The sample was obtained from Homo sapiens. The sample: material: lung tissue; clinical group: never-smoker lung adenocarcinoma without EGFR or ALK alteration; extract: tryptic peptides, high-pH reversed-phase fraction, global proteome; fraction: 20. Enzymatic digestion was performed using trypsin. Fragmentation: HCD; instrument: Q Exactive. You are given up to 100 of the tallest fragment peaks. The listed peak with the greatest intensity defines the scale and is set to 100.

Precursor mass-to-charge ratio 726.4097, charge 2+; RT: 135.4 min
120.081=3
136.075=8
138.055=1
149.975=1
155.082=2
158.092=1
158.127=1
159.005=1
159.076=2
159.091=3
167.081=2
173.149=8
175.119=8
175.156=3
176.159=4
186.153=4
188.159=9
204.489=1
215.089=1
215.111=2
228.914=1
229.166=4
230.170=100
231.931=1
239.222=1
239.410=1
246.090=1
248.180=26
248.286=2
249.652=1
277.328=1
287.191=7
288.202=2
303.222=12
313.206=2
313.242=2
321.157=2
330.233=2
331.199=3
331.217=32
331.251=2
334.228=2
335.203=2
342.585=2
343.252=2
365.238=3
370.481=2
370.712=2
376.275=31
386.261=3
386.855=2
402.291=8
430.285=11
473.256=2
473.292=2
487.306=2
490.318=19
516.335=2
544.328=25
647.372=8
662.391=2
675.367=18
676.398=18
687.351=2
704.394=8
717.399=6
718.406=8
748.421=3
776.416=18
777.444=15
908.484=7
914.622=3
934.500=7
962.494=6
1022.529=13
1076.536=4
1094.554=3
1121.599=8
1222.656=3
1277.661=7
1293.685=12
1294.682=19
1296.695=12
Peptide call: (tmt)-TVNMTWNK(tmt), 0.99
Mods: a TMT 6/10/11-plex tag on the N-terminus and a TMT 6/10/11-plex tag on K8
Elemental formula: C59[13C]8H108N14[15N]2O17S
Calculated monoisotopic mass: 1450.8008 Da
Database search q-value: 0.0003
Protein's organism: Homo sapiens
Residues the ladder does not order: none
Fragment annotation:
ion	m/z
tag ion	230.170
b1	331.217
y1	376.275
b3	544.328
y2	490.318
b4	675.367
b5	776.416
y3	676.398
y4	777.444
y6	1022.529
a1	303.222
b2	430.285
y7	1121.599
a2	402.291
a4	647.372
y5	908.484
a6	934.500
precursor-H2O²⁺	717.399
b6	962.494
b7	1076.536
a5	748.421
Imm-W	159.091
y2-NH3	473.292
a3	516.335
int NM	246.090